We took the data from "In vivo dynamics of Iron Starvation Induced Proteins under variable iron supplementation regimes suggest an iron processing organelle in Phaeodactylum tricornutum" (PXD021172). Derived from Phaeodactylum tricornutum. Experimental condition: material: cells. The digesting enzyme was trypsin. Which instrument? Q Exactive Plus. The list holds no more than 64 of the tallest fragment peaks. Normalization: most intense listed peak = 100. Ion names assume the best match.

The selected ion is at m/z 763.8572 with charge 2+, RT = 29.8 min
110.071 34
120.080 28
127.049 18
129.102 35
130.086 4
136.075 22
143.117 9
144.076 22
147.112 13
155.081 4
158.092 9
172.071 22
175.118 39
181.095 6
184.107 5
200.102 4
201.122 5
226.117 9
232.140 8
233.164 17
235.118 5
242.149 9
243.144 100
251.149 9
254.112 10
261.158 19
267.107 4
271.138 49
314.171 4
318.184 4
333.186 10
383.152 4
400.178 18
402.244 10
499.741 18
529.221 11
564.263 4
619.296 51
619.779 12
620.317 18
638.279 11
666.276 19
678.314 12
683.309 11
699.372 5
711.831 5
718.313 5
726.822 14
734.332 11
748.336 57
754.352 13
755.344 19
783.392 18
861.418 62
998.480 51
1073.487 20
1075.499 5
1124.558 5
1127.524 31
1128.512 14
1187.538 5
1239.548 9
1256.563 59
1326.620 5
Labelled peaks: immonium H = 110.07, a1+ = 144.08, y1-NH3+ = 158.09, b1+ = 172.07, y1+ = 175.12, y2+ = 232.14, a2+ = 243.14, internal HL = 251.15, b2-NH3+ = 254.11, internal EH = 267.11, b2+ = 271.14, b3-NH3+ = 383.15, b3+ = 400.18, y4+ = 402.24, y9++ = 499.74, b4+ = 529.22, y10++ = 564.26, y6+ = 619.30, y11-H2O++ = 619.78, b5+ = 666.28, y12++ = 678.31, y7+ = 748.34, p-NH3++ = 755.34, y8+ = 861.42, y9+ = 998.48, y10+ = 1127.52, y11-NH3+ = 1239.55, y11+ = 1256.56
ID: [Carbamidomethyl]-NVEEHLEGC[Carbamidomethyl]GLGR
Assignment confidence: good, 85%
Other candidates: n/a
Modified residues: carbamidomethylation on the N-terminus and carbamidomethylation on C9
Theoretical neutral mass: 1525.6943 Da
Backbone bonds with an ion: 10 of 12
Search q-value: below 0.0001
Protein: ABC transporter domain-containing protein (PHATRDRAFT_27838, B7G0T6)
Position in protein: 864-876
Measured neutral mass: 1525.700 Da